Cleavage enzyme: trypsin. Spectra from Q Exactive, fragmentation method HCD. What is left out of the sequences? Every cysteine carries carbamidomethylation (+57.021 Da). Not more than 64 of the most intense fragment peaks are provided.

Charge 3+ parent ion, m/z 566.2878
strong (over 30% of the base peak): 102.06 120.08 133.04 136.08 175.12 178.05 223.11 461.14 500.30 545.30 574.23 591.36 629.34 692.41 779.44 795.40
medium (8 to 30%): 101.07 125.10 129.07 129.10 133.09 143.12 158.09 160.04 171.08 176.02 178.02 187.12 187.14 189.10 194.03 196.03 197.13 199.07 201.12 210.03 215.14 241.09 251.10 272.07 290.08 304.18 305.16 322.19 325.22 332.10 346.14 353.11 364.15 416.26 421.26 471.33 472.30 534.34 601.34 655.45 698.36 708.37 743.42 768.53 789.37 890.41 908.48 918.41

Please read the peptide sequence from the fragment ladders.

The precursor has m/z 566.2878 and charge 3+, which gives a neutral mass of 1695.842 Da.

y ions in order from the C-terminus, measured from water plus a proton (19.018):
y1 175.12: +156.10 = R
y2 322.19: +147.07 = F
y3 421.26: +99.07 = V
y4 534.34: +113.08 = L/I
y5 591.36: +57.02 = G
y6 692.41: +101.05 = T
y7 779.44: +87.03 = S
y8 908.48: +129.04 = E
Taking the last y ion from MH+ leaves 788.37 = a gap, not read here

b series (read from the N-terminus; start 1.007, a proton):
b2 304.18: +303.17 = a gap that may be F + R (this step gives no order)
b4 500.30: +196.12 = a gap that may be P + V (this step gives no order)
b5 629.34: +129.04 = E
b6 789.37: +160.03 = C(+57.02)
b7 918.41: +129.04 = E

Combined: <303.17><196.12>ECESTGLVFR. These steps give only the mass of each gap. Leu and Ile weigh the same, so both are written L.

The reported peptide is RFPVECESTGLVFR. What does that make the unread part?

303.17 = RF (calculated 303.170)
196.12 = PV (calculated 196.121)
The whole peptide comes to 1695.840 Da, against 1695.842 measured.

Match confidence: 0.99
What each peak is: immonium E at 102.06; immonium F at 120.08; immonium C(cam) at 133.04; y1-NH3 at 158.09; y1 at 175.12; b3^2 at 201.12; b2 at 304.18; y2-NH3 at 305.16; y2 at 322.19; y3 at 421.26; a4 at 472.30; b4 at 500.30; y4 at 534.34; y5 at 591.36; a5 at 601.34; b5 at 629.34; y6 at 692.41; y7 at 779.44; b6 at 789.37; y8 at 908.48; b7 at 918.41